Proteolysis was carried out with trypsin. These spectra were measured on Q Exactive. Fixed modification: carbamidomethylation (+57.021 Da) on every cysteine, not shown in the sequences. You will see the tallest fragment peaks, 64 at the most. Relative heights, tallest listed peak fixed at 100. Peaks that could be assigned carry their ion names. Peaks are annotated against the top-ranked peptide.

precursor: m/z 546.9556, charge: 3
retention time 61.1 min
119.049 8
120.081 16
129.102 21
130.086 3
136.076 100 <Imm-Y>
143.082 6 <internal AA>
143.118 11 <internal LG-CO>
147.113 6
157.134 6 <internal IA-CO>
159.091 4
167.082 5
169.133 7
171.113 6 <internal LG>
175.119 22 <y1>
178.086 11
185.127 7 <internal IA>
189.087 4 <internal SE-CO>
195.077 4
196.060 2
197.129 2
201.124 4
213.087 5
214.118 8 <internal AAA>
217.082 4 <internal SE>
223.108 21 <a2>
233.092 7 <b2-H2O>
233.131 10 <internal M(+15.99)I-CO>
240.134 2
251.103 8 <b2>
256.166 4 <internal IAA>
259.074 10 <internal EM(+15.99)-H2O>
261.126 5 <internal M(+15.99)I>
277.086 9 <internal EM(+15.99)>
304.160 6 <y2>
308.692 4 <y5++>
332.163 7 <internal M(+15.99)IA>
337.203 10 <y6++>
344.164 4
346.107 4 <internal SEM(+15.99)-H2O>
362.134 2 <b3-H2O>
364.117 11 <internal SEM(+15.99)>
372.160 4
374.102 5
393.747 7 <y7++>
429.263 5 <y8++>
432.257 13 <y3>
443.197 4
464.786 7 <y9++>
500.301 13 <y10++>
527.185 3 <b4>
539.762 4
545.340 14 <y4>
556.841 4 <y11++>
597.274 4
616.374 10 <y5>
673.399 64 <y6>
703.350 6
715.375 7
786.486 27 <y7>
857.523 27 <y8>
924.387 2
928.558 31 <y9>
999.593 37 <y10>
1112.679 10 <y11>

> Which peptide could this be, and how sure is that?
1. YSEM(+15.99)IAAALGALKER - 0.99

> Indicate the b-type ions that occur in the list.
b2 and b4.

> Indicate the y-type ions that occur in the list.
y1, y2, y3, y4, y5, y6, y7, y8, y9, y10 and y11.

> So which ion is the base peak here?
m/z 136.076 is due to Imm-Y, that is, the immonium ion of tyrosine.